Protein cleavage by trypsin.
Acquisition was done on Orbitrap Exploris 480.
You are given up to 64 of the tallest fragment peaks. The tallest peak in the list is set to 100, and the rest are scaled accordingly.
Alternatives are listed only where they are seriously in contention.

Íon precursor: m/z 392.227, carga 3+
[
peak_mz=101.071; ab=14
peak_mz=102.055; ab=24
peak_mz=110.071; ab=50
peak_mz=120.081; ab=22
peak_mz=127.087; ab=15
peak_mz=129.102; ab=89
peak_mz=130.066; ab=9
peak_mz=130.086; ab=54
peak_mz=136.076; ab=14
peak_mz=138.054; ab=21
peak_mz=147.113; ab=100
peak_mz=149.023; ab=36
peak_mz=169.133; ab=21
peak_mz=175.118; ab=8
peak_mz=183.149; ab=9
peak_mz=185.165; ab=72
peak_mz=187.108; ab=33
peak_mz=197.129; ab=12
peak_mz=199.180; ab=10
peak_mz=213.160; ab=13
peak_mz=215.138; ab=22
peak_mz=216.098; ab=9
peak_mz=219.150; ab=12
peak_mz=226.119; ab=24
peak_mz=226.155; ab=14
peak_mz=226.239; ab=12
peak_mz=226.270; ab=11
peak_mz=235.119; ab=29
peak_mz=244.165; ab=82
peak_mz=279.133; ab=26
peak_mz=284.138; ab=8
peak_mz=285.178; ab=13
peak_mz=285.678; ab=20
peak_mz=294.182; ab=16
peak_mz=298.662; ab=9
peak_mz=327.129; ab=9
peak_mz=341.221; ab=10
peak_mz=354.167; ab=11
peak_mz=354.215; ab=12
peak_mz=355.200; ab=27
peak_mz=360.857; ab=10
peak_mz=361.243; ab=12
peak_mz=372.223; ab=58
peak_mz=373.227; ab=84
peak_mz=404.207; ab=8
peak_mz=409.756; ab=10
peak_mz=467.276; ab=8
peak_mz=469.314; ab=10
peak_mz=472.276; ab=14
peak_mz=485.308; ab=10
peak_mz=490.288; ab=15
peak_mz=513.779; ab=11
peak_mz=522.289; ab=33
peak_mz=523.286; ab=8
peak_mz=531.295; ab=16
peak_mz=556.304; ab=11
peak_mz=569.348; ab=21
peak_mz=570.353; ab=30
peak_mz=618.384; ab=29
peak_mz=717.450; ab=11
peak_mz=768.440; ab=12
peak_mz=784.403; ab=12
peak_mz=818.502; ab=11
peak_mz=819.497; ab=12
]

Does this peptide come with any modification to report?
None to report.

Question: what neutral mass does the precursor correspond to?
1173.659 Da, i.e. (m/z − 1.00728) × 3.

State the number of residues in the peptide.
10 residues in total.

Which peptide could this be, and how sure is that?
{"LENTVKETIK": "secure"}

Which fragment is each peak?
102.055 = Imm-E, 129.102 = y_1-18, 130.086 = y_1-17, 147.113 = y_1, 215.138 = a_2, 361.243 = y_3, 409.756 = y_7(2+), 472.276 = y_4-18, 490.288 = y_4, 522.289 = y_9-18(2+), 531.295 = y_9(2+), 618.384 = y_5, 717.450 = y_6, 818.502 = y_7

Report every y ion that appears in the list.
y1, y3, y4, y5, y6, y7 and y9.

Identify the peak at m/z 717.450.
You are looking at y_6 at m/z 717.450, which corresponds to the last 6 residues (VKETIK), charge 1+.

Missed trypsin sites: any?
1, C-terminal to K6.

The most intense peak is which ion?
The peak at m/z 147.113 belongs to y_1, i.e. the last residue (K), charge 1+.